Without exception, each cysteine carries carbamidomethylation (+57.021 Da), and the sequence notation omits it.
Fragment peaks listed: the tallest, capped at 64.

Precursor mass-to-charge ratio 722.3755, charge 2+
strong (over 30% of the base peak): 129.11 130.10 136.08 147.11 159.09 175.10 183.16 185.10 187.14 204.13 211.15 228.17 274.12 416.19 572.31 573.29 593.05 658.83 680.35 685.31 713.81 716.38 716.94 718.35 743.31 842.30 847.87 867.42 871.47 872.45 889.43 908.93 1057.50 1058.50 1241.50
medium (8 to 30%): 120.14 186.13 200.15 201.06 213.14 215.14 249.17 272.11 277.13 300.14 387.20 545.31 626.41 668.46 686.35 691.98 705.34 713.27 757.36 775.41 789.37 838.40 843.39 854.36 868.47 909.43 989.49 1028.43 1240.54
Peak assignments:
147.11  y1
204.13  y2
416.19  y4
572.31  y5
685.31  y6
871.47  y7
1057.50  y8
274.12  b3
387.20  b4
1028.43  b8
1240.54  b10
129.11  y1-H2O
668.46  y6-NH3
545.31  a5
854.36  b7-H2O or y7-NH3
713.27  precursor-H2O²⁺
159.09  W immonium
686.35  y6 isotope
1058.50  y8 isotope
First choice: SGELWWLRPDGK, probability 99%
Modifications: none; Theoretical neutral mass: 1442.7306 Da; Mass error: +4.0 ppm; Matched intensity: 38%; Bonds covered: 8 of 11; Neutral mass: 1442.736 Da; Residues the ladder does not order: S1-E3, P9-D10

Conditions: The proteins underwent trypsin digestion. Instrument = Orbitrap Fusion. The fragment scans are low resolution (about ±0.5 m/z).